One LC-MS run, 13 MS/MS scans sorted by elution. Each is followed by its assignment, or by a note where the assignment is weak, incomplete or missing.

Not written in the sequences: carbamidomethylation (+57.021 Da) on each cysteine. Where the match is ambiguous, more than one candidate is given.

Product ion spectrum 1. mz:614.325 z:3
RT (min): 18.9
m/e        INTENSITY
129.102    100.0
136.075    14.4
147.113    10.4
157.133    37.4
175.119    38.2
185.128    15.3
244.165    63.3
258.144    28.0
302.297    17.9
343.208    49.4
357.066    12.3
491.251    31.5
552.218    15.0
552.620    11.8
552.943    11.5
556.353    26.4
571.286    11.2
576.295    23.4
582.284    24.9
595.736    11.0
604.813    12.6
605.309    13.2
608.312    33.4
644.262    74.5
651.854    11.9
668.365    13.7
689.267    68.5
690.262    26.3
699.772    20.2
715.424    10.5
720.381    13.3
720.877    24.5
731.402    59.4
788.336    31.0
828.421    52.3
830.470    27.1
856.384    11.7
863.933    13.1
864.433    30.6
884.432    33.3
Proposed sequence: LASEHQSEKVGEEIRK at M+1, 0.90
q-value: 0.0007
Fragment matches: y1-H2O = 129.102 | y1 = 147.113 | a2 = 157.133 | b2 = 185.128 | a3 = 244.165 | y14 3+ = 552.620 | y15 3+ = 576.295 | p-NH3 3+ = 608.312 | y11 2+ = 651.854 | y12 2+ = 720.381 | y12 2+ isotope = 720.877 | y6 = 731.402 | y14 2+ = 828.421 | y7 = 830.470 | y15 2+ = 863.933 | y15 2+ isotope = 864.433

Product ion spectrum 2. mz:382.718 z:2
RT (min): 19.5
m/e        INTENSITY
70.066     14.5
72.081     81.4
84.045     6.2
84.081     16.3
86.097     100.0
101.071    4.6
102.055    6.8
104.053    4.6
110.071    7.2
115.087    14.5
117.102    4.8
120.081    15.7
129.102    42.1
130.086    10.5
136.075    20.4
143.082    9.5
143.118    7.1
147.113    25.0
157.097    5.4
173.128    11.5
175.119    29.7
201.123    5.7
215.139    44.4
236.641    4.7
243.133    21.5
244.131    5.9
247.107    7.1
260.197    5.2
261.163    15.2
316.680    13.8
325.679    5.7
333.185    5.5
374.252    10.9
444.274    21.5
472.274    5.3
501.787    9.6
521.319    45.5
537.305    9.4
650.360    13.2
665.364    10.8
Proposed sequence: VGADKFK, 0.65
Fragment matches: imm(V) = 72.081 | imm(K-NH3) = 84.081 | imm(F) = 120.081 | a2 = 129.102 | y1-NH3 = 130.086 | y1 = 147.113 | b2 = 157.097 | y6 2+ = 333.185 | y4 = 537.305 | y6 = 665.364

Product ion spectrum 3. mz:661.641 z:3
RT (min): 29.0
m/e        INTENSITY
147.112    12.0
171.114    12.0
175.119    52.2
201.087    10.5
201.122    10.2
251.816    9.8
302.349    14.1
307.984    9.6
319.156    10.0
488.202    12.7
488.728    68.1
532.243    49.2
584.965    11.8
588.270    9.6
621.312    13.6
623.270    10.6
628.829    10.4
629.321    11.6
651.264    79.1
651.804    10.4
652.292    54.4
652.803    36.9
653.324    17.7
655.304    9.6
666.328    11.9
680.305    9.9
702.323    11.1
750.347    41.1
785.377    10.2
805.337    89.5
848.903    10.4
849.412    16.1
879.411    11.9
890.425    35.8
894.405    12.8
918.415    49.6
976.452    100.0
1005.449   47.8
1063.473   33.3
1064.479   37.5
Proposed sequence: RNCGYPGISPEECASRK at M+2, 0.99
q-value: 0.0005
Fragment matches: y1 = 147.112 | GI internal = 171.114 | IS internal = 201.122 | b4 = 488.202 | y8 2+ = 488.728 | y9 2+ = 532.243 | y5 = 621.312 | a5 = 623.270 | b5 = 651.264 | y6 = 750.347 | b7 = 805.337 | a8 = 890.425 | b8 = 918.415 | y8 = 976.452 | b9 = 1005.449 | y9 = 1063.473 | y9 isotope = 1064.479

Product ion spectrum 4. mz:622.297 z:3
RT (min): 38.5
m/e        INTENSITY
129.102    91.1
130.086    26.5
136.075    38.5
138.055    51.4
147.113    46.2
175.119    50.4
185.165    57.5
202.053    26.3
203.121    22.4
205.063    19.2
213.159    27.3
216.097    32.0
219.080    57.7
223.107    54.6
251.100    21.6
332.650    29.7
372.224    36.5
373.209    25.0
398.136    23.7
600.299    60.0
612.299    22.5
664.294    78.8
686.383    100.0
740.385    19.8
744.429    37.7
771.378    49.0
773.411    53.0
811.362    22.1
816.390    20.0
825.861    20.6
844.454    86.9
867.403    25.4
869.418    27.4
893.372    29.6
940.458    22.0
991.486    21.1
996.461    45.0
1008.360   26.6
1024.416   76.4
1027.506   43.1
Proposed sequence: IVDHGKEICFPSGM[+15.9949]EK at M+2, 0.70
Fragment matches: y1-H2O = 129.102 | y1-NH3 = 130.086 | y1 = 147.113 | a2 = 185.165 | b2 = 213.159 | y6 2+ = 332.650 | b10 2+ = 600.299 | y6 = 664.294 | y7 = 811.362 | y14 2+ = 825.861

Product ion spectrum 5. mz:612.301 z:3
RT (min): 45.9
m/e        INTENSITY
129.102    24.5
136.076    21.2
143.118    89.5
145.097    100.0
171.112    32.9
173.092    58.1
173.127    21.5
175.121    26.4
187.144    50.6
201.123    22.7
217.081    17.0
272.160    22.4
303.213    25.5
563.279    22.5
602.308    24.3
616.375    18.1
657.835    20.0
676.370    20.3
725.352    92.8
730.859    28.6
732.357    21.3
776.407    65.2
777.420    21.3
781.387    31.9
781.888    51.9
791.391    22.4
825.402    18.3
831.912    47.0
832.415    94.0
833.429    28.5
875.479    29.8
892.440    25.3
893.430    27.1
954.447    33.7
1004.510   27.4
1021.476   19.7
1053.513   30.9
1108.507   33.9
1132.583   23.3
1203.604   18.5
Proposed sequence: none found

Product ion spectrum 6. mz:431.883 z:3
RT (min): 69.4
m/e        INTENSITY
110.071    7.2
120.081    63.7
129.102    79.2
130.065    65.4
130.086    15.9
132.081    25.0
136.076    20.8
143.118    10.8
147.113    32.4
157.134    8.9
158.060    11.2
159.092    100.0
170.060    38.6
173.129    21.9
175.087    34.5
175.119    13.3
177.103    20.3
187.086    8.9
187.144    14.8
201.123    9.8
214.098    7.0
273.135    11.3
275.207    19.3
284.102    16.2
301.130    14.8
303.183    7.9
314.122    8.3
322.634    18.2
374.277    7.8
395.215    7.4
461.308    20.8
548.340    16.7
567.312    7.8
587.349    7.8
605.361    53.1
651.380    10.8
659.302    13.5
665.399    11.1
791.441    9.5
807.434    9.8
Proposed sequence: WNW[+15.9949]WGSSVKK, 0.40 / WNWW[+15.9949]GSSVKK, 0.35
Fragment matches, assuming the first: y1-H2O = 129.102 | y1-NH3 = 130.086 | y1 = 147.113 | imm(W) = 159.092 | a2 = 273.135 | y2 = 275.207 | b2-NH3 = 284.102 | b2 = 301.130 | y6 2+ = 303.183 | y3 = 374.277 | y4 = 461.308 | y5 = 548.340 | y6-H2O = 587.349 | y6 = 605.361 | y7 = 791.441

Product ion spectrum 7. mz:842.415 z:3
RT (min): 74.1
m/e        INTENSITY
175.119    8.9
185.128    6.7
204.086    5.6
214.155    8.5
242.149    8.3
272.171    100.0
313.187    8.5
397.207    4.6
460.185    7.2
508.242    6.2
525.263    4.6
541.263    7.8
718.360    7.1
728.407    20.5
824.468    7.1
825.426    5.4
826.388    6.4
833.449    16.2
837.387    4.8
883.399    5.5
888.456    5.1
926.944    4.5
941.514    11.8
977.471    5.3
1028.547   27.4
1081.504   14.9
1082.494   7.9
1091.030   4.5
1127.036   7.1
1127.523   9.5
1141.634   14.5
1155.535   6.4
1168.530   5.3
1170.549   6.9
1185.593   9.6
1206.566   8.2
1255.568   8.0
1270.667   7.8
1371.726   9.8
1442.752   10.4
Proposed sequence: IACDLVDEGHKTPAEAVAM[+15.9949]IDPR at M+1, 0.90
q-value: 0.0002
Fragment matches: y1 = 175.119 | b2 = 185.128 | AVA internal = 242.149 | y2 = 272.171 | b4 = 460.185 | y6 = 718.360 | y8 = 888.456 | y17 2+ = 926.944 | b21 2+ = 1127.036 | y21 2+ = 1170.549 | y11 = 1185.593

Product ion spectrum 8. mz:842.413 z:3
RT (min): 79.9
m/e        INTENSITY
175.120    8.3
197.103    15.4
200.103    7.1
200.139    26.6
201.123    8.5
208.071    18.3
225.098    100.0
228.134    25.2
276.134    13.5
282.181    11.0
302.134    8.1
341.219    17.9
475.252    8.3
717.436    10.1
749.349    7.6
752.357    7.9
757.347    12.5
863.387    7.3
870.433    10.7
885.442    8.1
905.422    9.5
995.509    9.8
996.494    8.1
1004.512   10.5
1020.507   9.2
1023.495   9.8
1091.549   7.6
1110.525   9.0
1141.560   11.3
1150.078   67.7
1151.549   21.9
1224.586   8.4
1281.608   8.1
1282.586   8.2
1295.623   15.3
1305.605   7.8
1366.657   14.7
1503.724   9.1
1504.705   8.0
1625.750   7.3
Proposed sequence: SHPGVTVDVQHAANDYDTLLQSR at M+2, 0.90
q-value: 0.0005
Fragment matches: y1 = 175.120 | a2 = 197.103 | VQ-CO internal = 200.139 | VT internal = 201.123 | b2 = 225.098 | VQ internal = 228.134 | y6 = 717.436 | y13 2+ = 752.357 | y8 = 995.509 | b10 = 1020.507 | y18 2+ = 1023.495 | y9 = 1110.525 | y21-NH3 2+ = 1141.560 | y21 2+ = 1150.078 | y10 = 1224.586 | b13-H2O = 1281.608 | y11 = 1295.623 | y12 = 1366.657 | y13 = 1503.724

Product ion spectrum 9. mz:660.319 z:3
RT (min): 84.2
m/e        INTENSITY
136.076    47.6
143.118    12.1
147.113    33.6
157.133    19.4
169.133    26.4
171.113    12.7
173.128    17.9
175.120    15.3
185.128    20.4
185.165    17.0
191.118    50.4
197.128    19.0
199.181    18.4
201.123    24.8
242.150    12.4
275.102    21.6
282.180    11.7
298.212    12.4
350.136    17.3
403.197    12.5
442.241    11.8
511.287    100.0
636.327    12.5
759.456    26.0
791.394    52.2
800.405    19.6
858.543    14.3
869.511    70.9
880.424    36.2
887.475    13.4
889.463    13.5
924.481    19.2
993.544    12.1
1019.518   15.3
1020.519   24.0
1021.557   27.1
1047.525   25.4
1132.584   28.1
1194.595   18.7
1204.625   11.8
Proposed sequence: AFCDDKFTGFERPFLK at M+1, 0.60
Fragment matches: y1 = 147.113 | a2 = 191.118 | y13-H2O 2+ = 791.394 | y13 2+ = 800.405 | y14 2+ = 880.424 | y8 = 993.544

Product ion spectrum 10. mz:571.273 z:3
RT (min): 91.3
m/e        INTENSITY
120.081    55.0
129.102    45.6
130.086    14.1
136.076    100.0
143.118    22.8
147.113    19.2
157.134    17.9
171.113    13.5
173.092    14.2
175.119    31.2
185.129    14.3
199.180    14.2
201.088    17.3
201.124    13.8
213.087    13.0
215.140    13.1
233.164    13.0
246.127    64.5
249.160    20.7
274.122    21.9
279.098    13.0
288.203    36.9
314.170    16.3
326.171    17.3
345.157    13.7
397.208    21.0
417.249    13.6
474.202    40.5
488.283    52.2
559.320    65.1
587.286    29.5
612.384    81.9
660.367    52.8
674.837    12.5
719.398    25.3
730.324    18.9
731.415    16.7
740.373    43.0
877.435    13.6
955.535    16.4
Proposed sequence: CIAEIYDDATAAEIR at M+1, 0.99
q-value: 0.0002
Fragment matches: imm(Y) = 136.076 | IA-CO internal = 157.134 | AT internal = 173.092 | y1 = 175.119 | IA internal = 185.129 | AE internal = 201.088 | a2 = 246.127 | b2 = 274.122 | YD internal = 279.098 | y2 = 288.203 | IAE internal = 314.170 | b3 = 345.157 | y3 = 417.249 | b4 = 474.202 | y4 = 488.283 | y5 = 559.320 | b5 = 587.286 | y6 = 660.367

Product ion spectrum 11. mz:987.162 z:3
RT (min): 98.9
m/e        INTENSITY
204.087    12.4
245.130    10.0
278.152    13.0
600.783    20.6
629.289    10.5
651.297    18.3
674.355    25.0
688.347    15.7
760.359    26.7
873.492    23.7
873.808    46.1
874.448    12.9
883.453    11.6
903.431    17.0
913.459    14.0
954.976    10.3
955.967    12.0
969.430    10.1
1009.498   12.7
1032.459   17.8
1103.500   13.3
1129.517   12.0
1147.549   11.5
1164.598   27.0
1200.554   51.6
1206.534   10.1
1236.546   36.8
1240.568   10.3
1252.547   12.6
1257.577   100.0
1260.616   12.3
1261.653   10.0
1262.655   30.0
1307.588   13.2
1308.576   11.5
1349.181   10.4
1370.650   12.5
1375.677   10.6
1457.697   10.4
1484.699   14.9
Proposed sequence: AKQQLDAGATYLDVNIGPAENDGPELMK at M+1, 0.90
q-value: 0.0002
Fragment matches: LM internal = 245.130 | y2 = 278.152 | y11 2+ = 600.783 | y12 2+ = 629.289 | y6 = 674.355 | b13 2+ = 688.347 | b9 = 883.453 | y8 = 903.431 | b19-H2O 2+ = 954.976 | y9 = 1032.459 | y10 = 1103.500 | y22-NH3 2+ = 1129.517 | y11 = 1200.554 | y12-NH3 = 1240.568 | y12 = 1257.577 | y13 = 1370.650 | b13 = 1375.677 | y14 = 1484.699

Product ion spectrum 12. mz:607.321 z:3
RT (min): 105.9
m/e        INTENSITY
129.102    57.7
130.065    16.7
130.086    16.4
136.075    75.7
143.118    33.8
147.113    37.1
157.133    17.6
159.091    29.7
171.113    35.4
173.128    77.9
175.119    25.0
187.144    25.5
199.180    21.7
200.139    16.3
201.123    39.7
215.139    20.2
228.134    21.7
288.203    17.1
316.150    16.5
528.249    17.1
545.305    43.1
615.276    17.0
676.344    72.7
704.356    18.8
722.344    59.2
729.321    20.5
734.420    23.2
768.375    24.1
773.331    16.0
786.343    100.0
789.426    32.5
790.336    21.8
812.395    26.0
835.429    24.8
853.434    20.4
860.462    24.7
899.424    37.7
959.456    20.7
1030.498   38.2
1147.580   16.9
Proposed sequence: IGIEGVAEELEKEGFAK at M+1, 0.40 / IGLEGVAEELEKEGFAK at M+1, 0.40
Fragment matches, assuming the first: y1-H2O = 129.102 | y1-NH3 = 130.086 | a2 = 143.118 | y1 = 147.113 | b2 = 171.113 | y2-H2O = 200.139 | y2-NH3 = 201.123 | y14 2+ = 768.375 | y16 2+ = 853.434

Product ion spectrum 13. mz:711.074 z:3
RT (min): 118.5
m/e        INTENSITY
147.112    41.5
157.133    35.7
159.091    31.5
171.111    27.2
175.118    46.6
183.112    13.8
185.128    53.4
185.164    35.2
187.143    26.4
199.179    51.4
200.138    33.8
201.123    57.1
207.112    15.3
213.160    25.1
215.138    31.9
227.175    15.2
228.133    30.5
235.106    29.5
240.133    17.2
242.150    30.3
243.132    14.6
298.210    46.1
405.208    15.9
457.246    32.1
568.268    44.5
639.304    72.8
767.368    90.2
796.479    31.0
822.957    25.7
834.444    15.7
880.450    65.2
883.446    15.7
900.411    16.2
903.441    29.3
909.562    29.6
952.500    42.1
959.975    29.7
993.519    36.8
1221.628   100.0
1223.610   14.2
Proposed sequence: IAIITGLNLPMLIQAYTER at M+1, 0.99
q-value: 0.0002
Fragment matches: a2 = 157.133 | GL internal = 171.111 | y1 = 175.118 | b2 = 185.128 | IT-CO internal = 187.143 | II-CO internal = 199.179 | LN-CO internal = 200.138 | AY-CO internal = 207.112 | IT internal = 215.138 | II internal = 227.175 | LN internal = 228.133 | AY internal = 235.106 | IQ internal = 242.150 | b3 = 298.210 | y3 = 405.208 | y4 = 568.268 | y5 = 639.304 | y6 = 767.368 | b8 = 796.479 | y7 = 880.450 | b9 = 909.562 | y8 = 993.519 | y10 = 1221.628

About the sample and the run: Digested with trypsin.